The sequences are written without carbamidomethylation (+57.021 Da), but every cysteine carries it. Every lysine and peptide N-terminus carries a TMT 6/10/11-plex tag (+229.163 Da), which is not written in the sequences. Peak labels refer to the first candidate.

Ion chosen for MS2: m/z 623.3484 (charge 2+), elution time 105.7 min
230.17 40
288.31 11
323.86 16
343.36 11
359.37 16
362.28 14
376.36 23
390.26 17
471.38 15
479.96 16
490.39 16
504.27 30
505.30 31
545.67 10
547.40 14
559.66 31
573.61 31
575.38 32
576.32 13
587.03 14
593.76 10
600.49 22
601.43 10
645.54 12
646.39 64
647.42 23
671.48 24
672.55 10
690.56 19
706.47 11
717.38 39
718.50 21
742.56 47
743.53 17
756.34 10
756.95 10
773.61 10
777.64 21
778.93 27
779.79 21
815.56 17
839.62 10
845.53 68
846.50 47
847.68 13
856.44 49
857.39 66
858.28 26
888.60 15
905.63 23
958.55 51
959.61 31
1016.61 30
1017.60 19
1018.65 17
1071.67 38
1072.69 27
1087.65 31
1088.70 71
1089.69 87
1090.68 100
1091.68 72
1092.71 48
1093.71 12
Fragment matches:
| m/z | ion |
|---|---|
| 288.31 | y2 +IR |
| 600.49 | y5 +AQL |
| 671.48 | y6 +A |
| 742.56 | y7 +A |
| 856.44 | y8 +N |
| 390.26 | b1 +C |
| 504.27 | b2 +N |
| 575.38 | b3 +A |
| 646.39 | b4 +A |
| 717.38 | b5 +A |
| 845.53 | b6 +Q |
| 958.55 | b7 +L |
| 1071.67 | b8 +I |
| 362.28 | a1 |
| 547.40 | a3 |
| 576.32 | b3 isotope |
| 601.43 | y5 isotope |
| 647.42 | b4 isotope |
| 672.55 | y6 isotope |
| 718.50 | b5 isotope |
| 743.53 | y7 isotope |
| 846.50 | b6 isotope |
| 959.61 | b7 isotope |
| 1072.69 | b8 isotope |
Candidate sequences:
#1 CNAAAQLIR: confident
Modified residues: only the fixed ones
Molecular formula: C49[13C]4H93N16[15N]O15S
Calculated monoisotopic mass: 1244.6862 Da
Precursor mass error: -3.2 ppm
Explained intensity: 40%
Backbone bonds with an ion: 8 of 8
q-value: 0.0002
Species: Mus musculus

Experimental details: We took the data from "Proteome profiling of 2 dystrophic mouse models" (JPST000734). Species of origin: Mus musculus. The sample: strain: C57BL/6 background; material: tibialis anterior muscle; health: mixed: healthy and Duchenne muscular dystrophy models; time: 16 weeks of age; multiplexed genotypes: wild type, mdx, mdx52 (3 mice each). The digest was prepared with trypsin. Instrument = Q Exactive; fragmentation = CID. Fragment masses are of low resolution, good to about 0.5 m/z.